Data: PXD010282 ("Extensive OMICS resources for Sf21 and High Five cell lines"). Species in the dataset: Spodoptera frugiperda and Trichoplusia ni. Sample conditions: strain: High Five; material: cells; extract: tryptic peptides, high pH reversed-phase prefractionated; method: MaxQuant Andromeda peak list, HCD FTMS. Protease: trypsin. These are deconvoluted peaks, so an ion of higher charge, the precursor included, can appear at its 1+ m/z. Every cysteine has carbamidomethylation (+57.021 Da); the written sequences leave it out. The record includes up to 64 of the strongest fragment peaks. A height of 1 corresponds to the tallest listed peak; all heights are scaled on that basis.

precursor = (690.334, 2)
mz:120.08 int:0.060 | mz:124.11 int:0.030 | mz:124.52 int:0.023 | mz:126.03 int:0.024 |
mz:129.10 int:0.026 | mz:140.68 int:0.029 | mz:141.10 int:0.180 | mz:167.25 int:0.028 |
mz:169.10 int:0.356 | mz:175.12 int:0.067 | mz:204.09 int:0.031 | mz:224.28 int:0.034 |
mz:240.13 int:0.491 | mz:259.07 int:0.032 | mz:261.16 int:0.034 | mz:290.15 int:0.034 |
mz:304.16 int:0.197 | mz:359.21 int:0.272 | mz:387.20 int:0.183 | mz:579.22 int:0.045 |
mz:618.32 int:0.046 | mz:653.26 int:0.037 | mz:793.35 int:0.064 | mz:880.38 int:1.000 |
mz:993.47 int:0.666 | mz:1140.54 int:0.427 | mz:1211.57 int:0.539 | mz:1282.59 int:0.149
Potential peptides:
1. PAAFISTICDER: 99%
Modifications: only the fixed ones
Share of listed intensity explained: 90%
Bonds covered: 8 of 11
Observed mass: 1378.653 Da
Peaks accounted for: {"175.12": "y1", "304.16": "y2", "579.22": "y4", "793.35": "y6", "880.38": "y7", "993.47": "y8", "1140.54": "y9", "1211.57": "y10", "169.10": "b2", "240.13": "b3", "387.20": "b4", "141.10": "a2", "359.21": "a4", "261.16": "int(FI)", "120.08": "imm(F)"}